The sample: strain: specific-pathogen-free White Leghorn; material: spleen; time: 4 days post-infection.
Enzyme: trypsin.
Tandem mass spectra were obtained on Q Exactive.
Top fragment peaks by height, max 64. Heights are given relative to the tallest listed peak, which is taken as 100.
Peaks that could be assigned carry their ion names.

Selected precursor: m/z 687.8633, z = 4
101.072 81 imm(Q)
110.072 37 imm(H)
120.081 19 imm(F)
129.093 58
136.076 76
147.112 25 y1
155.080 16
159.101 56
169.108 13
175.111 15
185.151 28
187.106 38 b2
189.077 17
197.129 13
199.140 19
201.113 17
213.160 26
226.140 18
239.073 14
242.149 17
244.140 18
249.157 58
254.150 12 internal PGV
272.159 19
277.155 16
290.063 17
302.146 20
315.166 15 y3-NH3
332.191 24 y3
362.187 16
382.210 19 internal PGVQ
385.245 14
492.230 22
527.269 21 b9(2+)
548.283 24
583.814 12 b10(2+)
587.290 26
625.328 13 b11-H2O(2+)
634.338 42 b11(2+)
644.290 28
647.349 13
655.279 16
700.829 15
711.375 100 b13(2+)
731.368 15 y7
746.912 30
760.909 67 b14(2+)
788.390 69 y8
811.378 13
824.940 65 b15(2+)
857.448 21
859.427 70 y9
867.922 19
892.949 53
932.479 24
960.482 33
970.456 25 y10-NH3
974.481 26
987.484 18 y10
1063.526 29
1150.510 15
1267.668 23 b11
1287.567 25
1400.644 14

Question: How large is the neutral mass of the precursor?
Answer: 2747.424 Da. Working: subtract the proton mass 1.00728 from the m/z, then multiply by 4.

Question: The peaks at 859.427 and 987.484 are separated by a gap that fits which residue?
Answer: Delta = 128.057; match: glutamine (Q) (residue mass 128.059).

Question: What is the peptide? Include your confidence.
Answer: VSDKPEFLHLTPGVQLQAGGDNLGQK
Estimated confidence: 99%

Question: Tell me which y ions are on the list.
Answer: y1, y3, y7, y8, y9 and y10.

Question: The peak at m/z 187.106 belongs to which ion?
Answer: At m/z 187.106: b2, corresponding to the first 2 residues (VS), charge 1+.

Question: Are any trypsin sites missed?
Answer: Zero.

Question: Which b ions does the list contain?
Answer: b2, b9, b10, b11, b13, b14 and b15.